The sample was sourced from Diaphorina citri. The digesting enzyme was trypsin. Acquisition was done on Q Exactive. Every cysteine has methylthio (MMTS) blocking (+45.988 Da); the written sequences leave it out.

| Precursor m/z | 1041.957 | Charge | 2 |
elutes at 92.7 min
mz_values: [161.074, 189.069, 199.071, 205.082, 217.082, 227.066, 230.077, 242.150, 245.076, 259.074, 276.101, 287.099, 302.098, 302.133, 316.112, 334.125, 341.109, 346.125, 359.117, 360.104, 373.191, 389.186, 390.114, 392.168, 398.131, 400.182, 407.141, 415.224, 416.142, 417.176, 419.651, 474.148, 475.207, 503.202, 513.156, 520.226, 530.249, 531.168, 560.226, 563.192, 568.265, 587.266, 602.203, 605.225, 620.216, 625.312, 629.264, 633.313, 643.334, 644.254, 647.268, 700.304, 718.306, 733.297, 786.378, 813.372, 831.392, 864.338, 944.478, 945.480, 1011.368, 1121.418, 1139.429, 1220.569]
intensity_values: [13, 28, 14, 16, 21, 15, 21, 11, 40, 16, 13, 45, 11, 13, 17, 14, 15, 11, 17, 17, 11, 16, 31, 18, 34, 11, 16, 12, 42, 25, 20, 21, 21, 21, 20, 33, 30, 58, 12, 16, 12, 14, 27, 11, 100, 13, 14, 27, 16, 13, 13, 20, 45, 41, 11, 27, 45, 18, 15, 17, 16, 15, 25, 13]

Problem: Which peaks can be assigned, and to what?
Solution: 161.074 [a2+] | 189.069 [b2+] | 205.082 [y2+] | 230.077 [internal-GGD] | 287.099 [internal-GGGD] | 302.098 [internal-GDE] | 302.133 [internal-TEA] | 316.112 [y3-H2O+] | 334.125 [y3+] | 346.125 [internal-DTE] | 359.117 [internal-GGDE] | 360.104 [internal-DED] | 389.186 [a4+] | 392.168 [internal-M[+15.9949]MI] | 407.141 [internal-QM[+15.9949]M] | 417.176 [b4+] | 520.226 [internal-IQM[+15.9949]M] | 563.192 [y6+] | 602.203 [y7-H2O+] | 620.216 [y7+] | 629.264 [b6-H2O+] | 647.268 [b6+] | 700.304 [b7-H2O+] | 718.306 [b7+] | 733.297 [y8+] | 813.372 [b8-H2O+] | 831.392 [b8+] | 864.338 [y9+] | 944.478 [b9+] | 945.480 [b9+ 13C] | 1011.368 [y10+] | 1121.418 [y11-H2O+] | 1139.429 [y11+]

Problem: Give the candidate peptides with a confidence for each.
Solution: GMIDTEALIQM[+15.9949]MIGGGDEDA, 0.95; GMIDTEALIQMM[+15.9949]IGGGDEDA, 0.05
The fragments leave the site open.

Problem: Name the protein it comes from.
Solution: Myosin regulatory light chain 2 (LOC103515034, A0A3Q0J580), residues 112 to 131.

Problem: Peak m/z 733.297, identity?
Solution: The peak at m/z 733.297 is the ion y8+, which here means the last 8 residues (IGGGDEDA), charge 1+.